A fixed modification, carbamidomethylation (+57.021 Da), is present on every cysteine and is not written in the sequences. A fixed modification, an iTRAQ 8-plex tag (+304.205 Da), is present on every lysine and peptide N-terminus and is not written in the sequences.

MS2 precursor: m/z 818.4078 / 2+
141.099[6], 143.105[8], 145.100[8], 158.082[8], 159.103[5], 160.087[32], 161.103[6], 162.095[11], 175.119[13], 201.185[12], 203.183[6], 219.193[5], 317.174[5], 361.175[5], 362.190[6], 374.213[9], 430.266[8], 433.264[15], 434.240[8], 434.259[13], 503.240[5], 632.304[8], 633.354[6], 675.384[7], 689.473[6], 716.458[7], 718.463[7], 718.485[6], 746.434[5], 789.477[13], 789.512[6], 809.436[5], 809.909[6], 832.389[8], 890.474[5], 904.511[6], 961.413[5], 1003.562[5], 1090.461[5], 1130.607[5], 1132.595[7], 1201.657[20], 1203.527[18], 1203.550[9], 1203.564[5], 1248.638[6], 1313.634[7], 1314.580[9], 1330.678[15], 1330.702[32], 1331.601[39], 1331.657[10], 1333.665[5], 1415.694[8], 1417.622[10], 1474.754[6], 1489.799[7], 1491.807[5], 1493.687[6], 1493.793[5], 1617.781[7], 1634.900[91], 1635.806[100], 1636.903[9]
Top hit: QLEEAEEEAQR (prob. 0.90)
Elemental formula: C60[13C]7H110N19[15N]O27
Monoisotopic mass: 1634.8054 Da
Share of listed intensity explained: 25%
From protein: Myosin-9 (Myh9, Q8VDD5)
Neutral mass: 1634.801 Da
Labelled peaks: 175.119: y1, 374.213: y3, 433.264: b1, 632.304: y5, 675.384: b3, 809.909: precursor-NH3(2+), 832.389: y7, 961.413: y8, 1090.461: y9, 1203.550: y10, 1333.665: b9, 1635.806: precursor

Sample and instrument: The analysed material came from Mus musculus. Sample conditions: material: cultured fibroblast cells; time: 24 h treatment; medium: DMEM with 10% fetal bovine serum; mixed in run: normal NIH-3T3 and Ras-transformed NIH-3T3 cells treated with vehicle (DMSO), geldanamycin, PU-H71 or pochoxime A. The protease used was trypsin. Tandem mass spectra were obtained on TripleTOF 5600.